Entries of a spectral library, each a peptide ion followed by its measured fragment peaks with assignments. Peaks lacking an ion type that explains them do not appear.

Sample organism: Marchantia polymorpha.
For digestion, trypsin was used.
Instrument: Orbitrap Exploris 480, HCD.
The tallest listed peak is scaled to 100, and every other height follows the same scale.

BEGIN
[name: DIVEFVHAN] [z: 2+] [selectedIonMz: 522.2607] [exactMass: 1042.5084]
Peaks
120.081,2 [imm(F)]
133.061,2 [y(1)]
181.108,2 [int HA-CO]
201.123,100 [a(2)]
204.098,2 [y(2)]
209.103,12 [int HA]
209.139,1 [int VH-CO]
229.118,32 [b(2)]
237.134,5 [int VH]
277.118,2 [int EF]
308.171,3 [int VHA]
323.146,2 [y(3)-H2O]
324.130,2 [y(3)-NH3]
328.186,2 [b(3)]
341.156,26 [y(3)]
376.186,6 [int VEF]
384.202,6 [int FVH]
440.224,5 [y(4)]
455.239,3 [int FVHA]
475.253,1 [int VEFV]
513.245,5 [int EFVH]
570.265,1 [y(5)-NH3]
587.293,9 [y(5)]
698.324,4 [y(6)-H2O]
716.335,10 [y(6)]
798.376,1 [y(7)-NH3]
815.403,9 [y(7)]
END
Posterior probability: 99%

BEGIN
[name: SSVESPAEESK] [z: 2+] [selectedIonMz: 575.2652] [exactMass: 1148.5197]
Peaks
129.102,10 [y(1)-H2O]
130.086,6 [y(1)-NH3]
141.102,5 [int PA-CO]
147.076,27 [a(2)]
147.113,11 [y(1)]
157.061,10 [b(2)-H2O]
157.097,3 [int SP-CO]
159.112,20 [int SV-CO]
169.097,9 [int PA]
175.071,39 [b(2)]
185.092,4 [int SP]
187.107,7 [int SV]
199.071,5 [int ES-H2O]
201.123,19 [int VE-CO]
216.134,5 [y(2)-H2O]
217.082,5 [int ES]
229.118,24 [int VE]
234.144,16 [y(2)]
256.129,59 [b(3)-H2O]
259.091,3 [int EE]
274.140,10 [b(3)]
298.139,18 [int PAE]
316.150,10 [int SVE]
330.663,15 [y(6)^2]
345.175,10 [y(3)-H2O]
363.186,15 [y(3)]
365.174,6 [y(7)-H2O^2]
375.188,3 [a(4)]
385.171,12 [b(4)-H2O]
403.184,5 [b(4)]
427.182,20 [int PAEE]
474.218,5 [y(4)-H2O]
492.229,16 [y(4)]
514.213,22 [int PAEES]
563.265,13 [y(5)]
642.311,4 [y(6)-H2O]
660.318,97 [y(6)]
729.339,7 [y(7)-H2O]
747.350,100 [y(7)]
858.382,35 [y(8)-H2O]
876.392,82 [y(8)]
975.462,17 [y(9)]
END
Posterior probability: 99%